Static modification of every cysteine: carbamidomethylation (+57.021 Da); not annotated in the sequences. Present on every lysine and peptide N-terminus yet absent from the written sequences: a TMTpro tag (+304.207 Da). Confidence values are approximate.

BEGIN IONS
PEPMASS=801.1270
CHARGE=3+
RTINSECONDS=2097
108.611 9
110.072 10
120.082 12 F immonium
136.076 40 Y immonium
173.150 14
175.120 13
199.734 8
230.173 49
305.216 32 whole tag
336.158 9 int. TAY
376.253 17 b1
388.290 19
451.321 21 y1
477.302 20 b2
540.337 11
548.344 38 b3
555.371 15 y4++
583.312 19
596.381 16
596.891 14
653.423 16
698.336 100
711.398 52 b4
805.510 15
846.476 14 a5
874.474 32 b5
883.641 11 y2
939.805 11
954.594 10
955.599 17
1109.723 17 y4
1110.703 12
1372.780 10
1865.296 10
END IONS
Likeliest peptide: ATAYYPSSFPEKK
Confidence: very high
Molecular formula: C94[13C]21H176N18[15N]6O30
Error: +3.4 ppm
Explained intensity: 46%
Protein: Transmembrane protein 119 (Tmem119, Q8R138)
Position in protein: 119-131
Organism: Mus musculus
Precursor neutral mass: 2400.359 Da

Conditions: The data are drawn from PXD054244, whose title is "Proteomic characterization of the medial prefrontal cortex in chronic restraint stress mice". The biological source of the sample is Mus musculus. Sample details: material: medial prefrontal cortex. Peptides were generated by digestion with trypsin. The mass spectrometer used for acquisition was Orbitrap Fusion Lumos.